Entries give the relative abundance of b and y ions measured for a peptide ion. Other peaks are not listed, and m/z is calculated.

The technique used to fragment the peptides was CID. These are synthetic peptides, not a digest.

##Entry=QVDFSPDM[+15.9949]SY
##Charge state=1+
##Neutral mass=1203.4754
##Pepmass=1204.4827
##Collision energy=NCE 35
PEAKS
416.149: 20 = y3,
577.262: 30 = b5,
628.228: 999 = y5,
674.314: 10 = b6,
715.260: 410 = y6,
789.341: 50 = b7,
862.329: 110 = y7,
936.377: 60 = b8,
977.356: 190 = y8,
1023.409: 110 = b9,
1076.424: 10 = y9

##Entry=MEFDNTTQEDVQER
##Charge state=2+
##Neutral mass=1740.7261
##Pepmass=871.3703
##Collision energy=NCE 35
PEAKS
261.090: 16 = b2,
304.162: 62 = y2,
408.159: 47 = b3,
432.220: 328 = y3,
502.736: 31 = y8++,
523.186: 94 = b4,
531.289: 375 = y4,
610.281: 47 = y10++,
637.229: 78 = b5,
646.315: 359 = y5,
738.276: 125 = b6,
741.329: 437 = y12++,
775.358: 562 = y6,
805.850: 421 = y13++,
839.324: 109 = b7,
903.417: 359 = y7,
967.383: 859 = b8,
1004.464: 453 = y8,
1096.425: 109 = b9,
1105.512: 234 = y9,
1211.452: 999 = b10,
1219.555: 187 = y10,
1310.521: 156 = b11,
1334.582: 187 = y11,
1438.579: 140 = b12,
1481.650: 78 = y12,
1567.622: 156 = b13

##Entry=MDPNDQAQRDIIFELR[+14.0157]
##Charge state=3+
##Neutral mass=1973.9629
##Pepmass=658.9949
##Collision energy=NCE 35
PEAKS
247.075: 41 = b2,
302.219: 20 = y2,
431.261: 41 = y3,
528.730: 41 = b9++,
538.317: 41 = y8++,
573.197: 41 = b5,
578.330: 285 = y4,
586.243: 82 = b10++,
602.346: 41 = y9++,
637.864: 61 = y10++,
642.786: 326 = b11++,
691.414: 265 = y5,
699.328: 143 = b12++,
701.256: 20 = b6,
701.894: 102 = y11++,
759.407: 61 = y12++,
772.293: 41 = b7,
816.429: 61 = y13++,
837.383: 20 = b14++,
864.955: 999 = y14++,
893.925: 20 = b15++,
922.469: 184 = y15++

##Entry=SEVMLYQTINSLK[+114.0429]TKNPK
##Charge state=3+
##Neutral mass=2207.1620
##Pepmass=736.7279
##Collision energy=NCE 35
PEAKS
217.082: 50 = b2,
244.166: 10 = y2,
316.150: 120 = b3,
358.208: 20 = y3,
447.191: 40 = b4,
471.790: 10 = y7++,
515.306: 30 = y8++,
560.275: 70 = b5,
572.328: 30 = y9++,
628.870: 60 = y10++,
679.394: 110 = y11++,
723.338: 30 = b6,
743.423: 30 = y12++,
811.416: 10 = b13++,
824.954: 999 = y13++,
851.397: 10 = b7,
881.497: 420 = y14++,
925.988: 20 = b15++,
947.017: 440 = y15++,
983.009: 20 = b16++,
996.551: 470 = y16++,
1031.536: 10 = b17++,
1061.072: 10 = y17++

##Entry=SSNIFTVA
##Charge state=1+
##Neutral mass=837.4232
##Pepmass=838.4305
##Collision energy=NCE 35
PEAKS
402.198: 25 = b4,
437.239: 38 = y4,
549.267: 126 = b5,
650.314: 164 = b6,
749.383: 999 = b7

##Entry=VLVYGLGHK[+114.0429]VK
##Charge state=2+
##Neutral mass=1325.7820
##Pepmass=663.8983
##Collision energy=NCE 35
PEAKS
213.160: 200 = b2,
246.181: 30 = y2,
312.228: 160 = b3,
341.703: 10 = y5++,
398.245: 20 = y6++,
426.756: 130 = y7++,
475.292: 30 = b4,
488.319: 180 = y3,
508.288: 669 = y8++,
532.313: 80 = b5,
541.311: 30 = b9++,
557.822: 999 = y9++,
590.846: 50 = b10++,
614.364: 280 = y10++,
625.378: 240 = y4,
645.397: 130 = b6,
682.399: 589 = y5,
702.419: 30 = b7,
795.484: 180 = y6,
839.477: 110 = b8,
852.505: 759 = y7,
1015.568: 549 = y8,
1081.615: 90 = b9,
1114.637: 210 = y9,
1180.684: 230 = b10

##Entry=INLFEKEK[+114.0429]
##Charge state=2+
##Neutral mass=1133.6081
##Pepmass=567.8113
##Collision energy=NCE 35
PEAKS
228.134: 410 = b2,
261.156: 120 = y1,
324.172: 60 = y4++,
341.218: 280 = b3,
373.216: 20 = b6++,
390.198: 120 = y2,
397.706: 20 = y5++,
437.737: 30 = b7++,
454.248: 200 = y6++,
488.287: 120 = b4,
511.269: 320 = y7++,
518.293: 440 = y3,
617.329: 200 = b5,
647.336: 450 = y4,
745.424: 220 = b6,
794.404: 999 = y5,
874.467: 120 = b7,
907.488: 649 = y6,
1021.531: 60 = y7

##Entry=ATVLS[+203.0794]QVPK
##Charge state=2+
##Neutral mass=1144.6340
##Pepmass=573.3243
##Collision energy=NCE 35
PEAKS
173.092: 40 = b2,
244.166: 999 = y2,
272.160: 120 = b3,
343.234: 220 = y3,
385.245: 639 = b4,
437.748: 30 = y6++,
471.293: 390 = y4,
487.282: 340 = y7++,
537.806: 30 = y8++,
761.404: 589 = y5,
803.415: 30 = b6,
874.488: 270 = y6,
902.483: 210 = b7,
973.556: 130 = y7,
999.536: 10 = b8

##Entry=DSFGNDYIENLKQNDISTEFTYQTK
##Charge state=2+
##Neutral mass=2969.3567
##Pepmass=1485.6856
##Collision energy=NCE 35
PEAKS
521.199: 30 = b5,
539.282: 80 = y4,
636.226: 20 = b6,
640.330: 140 = y5,
762.852: 20 = b13++,
787.398: 230 = y6,
799.289: 40 = b7,
877.387: 30 = b15++,
908.460: 10 = y15++,
912.373: 50 = b8,
916.441: 150 = y7,
965.481: 30 = y16++,
1017.489: 160 = y8,
1030.003: 40 = y17++,
1041.416: 50 = b9,
1086.545: 120 = y18++,
1092.490: 10 = b19++,
1104.521: 559 = y9,
1155.459: 50 = b10,
1166.024: 20 = b20++,
1168.076: 549 = y19++,
1216.548: 50 = b21++,
1217.605: 629 = y10,
1225.590: 80 = y20++,
1268.543: 200 = b11,
1282.611: 40 = y21++,
1298.080: 10 = b22++,
1311.122: 150 = y22++,
1332.632: 160 = y11,
1384.656: 120 = y23++,
1396.638: 30 = b12,
1412.633: 40 = b24++,
1428.172: 999 = y24++,
1446.675: 320 = y12,
1524.697: 100 = b13,
1574.733: 230 = y13,
1638.740: 100 = b14,
1702.828: 340 = y14,
1753.766: 250 = b15,
1815.912: 130 = y15,
1866.850: 100 = b16,
1929.955: 200 = y16,
1953.882: 20 = b17

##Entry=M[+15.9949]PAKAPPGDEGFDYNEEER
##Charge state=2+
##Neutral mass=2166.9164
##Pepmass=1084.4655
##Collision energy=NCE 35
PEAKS
433.204: 170 = y3,
444.228: 70 = b4,
515.265: 260 = b5,
562.247: 20 = y4,
612.317: 20 = b6,
676.290: 50 = y5,
701.773: 10 = y11++,
709.370: 20 = b7,
766.392: 10 = b8,
827.337: 250 = y14++,
839.353: 350 = y6,
862.855: 80 = y15++,
881.419: 160 = b9,
926.903: 340 = y16++,
954.380: 40 = y7,
962.421: 360 = y17++,
1010.461: 90 = b10,
1067.483: 190 = b11,
1158.470: 130 = y9,
1214.551: 10 = b12,
1287.512: 400 = y10,
1329.578: 160 = b13,
1402.539: 20 = y11,
1459.561: 160 = y12,
1556.614: 110 = y13,
1653.666: 999 = y14,
1724.703: 230 = y15,
1735.727: 10 = b16,
1852.798: 40 = y16,
1864.769: 10 = b17,
1993.812: 10 = b18

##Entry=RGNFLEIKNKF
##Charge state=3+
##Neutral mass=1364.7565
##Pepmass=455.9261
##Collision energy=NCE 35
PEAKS
166.086: 180 = y1,
268.663: 40 = y4++,
294.181: 100 = y2,
325.205: 559 = y5++,
328.173: 150 = b3,
359.188: 130 = b6++,
389.727: 110 = y6++,
408.224: 210 = y3,
415.730: 80 = b7++,
446.269: 230 = y7++,
475.241: 979 = b4,
479.777: 40 = b8++,
519.803: 50 = y8++,
536.319: 380 = y4,
536.799: 170 = b9++,
576.824: 100 = y9++,
588.325: 390 = b5,
600.846: 999 = b10++,
605.335: 80 = y10++,
649.403: 280 = y5,
717.368: 649 = b6,
778.446: 270 = y6,
830.452: 140 = b7,
958.547: 100 = b8